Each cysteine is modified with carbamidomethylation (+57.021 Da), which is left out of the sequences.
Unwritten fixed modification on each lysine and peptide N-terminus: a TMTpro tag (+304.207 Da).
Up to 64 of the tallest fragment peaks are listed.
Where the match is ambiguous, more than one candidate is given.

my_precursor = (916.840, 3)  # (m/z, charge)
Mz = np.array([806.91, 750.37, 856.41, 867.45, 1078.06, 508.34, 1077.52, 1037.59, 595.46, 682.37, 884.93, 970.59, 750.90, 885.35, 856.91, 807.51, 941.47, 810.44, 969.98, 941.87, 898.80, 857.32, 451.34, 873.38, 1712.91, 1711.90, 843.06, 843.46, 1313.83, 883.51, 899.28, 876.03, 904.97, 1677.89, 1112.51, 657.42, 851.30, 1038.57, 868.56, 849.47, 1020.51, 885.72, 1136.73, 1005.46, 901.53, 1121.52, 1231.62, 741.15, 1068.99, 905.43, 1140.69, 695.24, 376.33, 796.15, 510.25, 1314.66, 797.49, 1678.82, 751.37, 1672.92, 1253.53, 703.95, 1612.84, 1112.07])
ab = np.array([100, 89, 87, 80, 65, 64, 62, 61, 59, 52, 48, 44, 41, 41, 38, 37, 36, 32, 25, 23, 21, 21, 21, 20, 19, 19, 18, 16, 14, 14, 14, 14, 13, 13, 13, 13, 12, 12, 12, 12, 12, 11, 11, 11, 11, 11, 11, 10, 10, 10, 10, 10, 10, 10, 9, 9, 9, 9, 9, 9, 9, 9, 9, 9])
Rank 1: AYGVTSSPFVDALVGLGQSSGK
Match probability: 99%
Lower-ranked matches: n/a
Theoretical neutral mass: 2747.4991 Da
Matched intensity: 63%
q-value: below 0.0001
Protein: DNA-binding protein (KY5_4492c, A0A291QCJ2)
Protein's organism: Streptomyces formicae
Neutral mass: 2747.498 Da
Stretches of unproven order: Y2-S6, S7-V10, D11-A12
Fragment annotation: b13^2 (806.91) | b12^2 (750.37) | b14^2 (856.41) | y6 (867.45) | b19^2 (1078.06) | y2 (508.34) | y8 (1037.59) | y3 (595.46) | y4 (682.37) | b15^2 (884.93) | b16^2 (941.47) | y5 (810.44) | b17^2 (969.98) | y1 (451.34) | b14 13C (1712.91) | b14 (1711.90) | b10 (1313.83) | b6 (883.51) | b15-18^2 (876.03) | b10^2 (657.42) | y8 13C (1038.57) | y6 13C (868.56) | y6-18 (849.47) | y8-17 (1020.51) | y9 (1136.73) | b20^2 (1121.52) | b21-18^2 (1140.69) | b1 (376.33) | b10 13C (1314.66) | b13 (1612.84) | b20-18^2 (1112.07)

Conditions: The sample was obtained from Streptomyces formicae. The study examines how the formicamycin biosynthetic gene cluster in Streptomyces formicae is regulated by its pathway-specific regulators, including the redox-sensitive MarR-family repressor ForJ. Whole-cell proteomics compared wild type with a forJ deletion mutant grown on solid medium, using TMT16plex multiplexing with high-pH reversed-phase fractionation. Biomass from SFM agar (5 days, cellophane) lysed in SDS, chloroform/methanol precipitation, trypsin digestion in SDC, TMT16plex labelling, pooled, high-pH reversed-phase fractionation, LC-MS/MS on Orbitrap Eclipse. Digestion protease: trypsin. Spectra were acquired by CID fragmentation; the instrument was Orbitrap Eclipse. MS2 resolution: low (0.5 m/z tolerance).